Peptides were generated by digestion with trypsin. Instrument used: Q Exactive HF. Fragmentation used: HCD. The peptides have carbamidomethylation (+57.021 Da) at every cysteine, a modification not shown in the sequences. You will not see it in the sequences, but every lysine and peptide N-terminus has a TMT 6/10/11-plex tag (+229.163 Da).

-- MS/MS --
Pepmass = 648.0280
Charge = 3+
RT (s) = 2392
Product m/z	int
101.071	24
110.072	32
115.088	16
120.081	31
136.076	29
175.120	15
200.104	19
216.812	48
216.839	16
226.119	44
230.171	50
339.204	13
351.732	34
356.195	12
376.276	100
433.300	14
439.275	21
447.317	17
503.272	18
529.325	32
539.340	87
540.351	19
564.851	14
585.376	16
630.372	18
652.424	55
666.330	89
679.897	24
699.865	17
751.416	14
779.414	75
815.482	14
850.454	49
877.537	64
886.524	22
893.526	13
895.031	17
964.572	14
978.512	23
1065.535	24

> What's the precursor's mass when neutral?
The expression (m/z − 1.00728) × 3 evaluates to 1941.062 Da.

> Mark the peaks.
- 376.276: y1
- 539.340: y2
- 652.424: y3
- 877.537: y5
- 439.275: y5++
- 964.572: y6
- 503.272: b3
- 666.330: b4
- 779.414: b5
- 850.454: b6
- 978.512: b7
- 1065.535: b8
- 630.372: y9-NH3++
- 751.416: a5
- 200.104: internal AQ
- 226.119: internal PQ
- 339.204: internal PQL
- 101.071: Imm-Q
- 136.076: Imm-Y
- 230.171: intact tag

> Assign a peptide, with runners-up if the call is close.
SN[+0.9840]AYLAQSPQLYK
Confidence: high, 95%
Other contenders: none

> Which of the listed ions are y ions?
y1, y2, y3, y5 and y6.

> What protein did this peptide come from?
Aspartate--tRNA ligase, cytoplasmic (Dars1, P15178), residues 242 to 254.

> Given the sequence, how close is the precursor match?
Referenced to the computed m/z of 648.0277, the error is +0.4 ppm.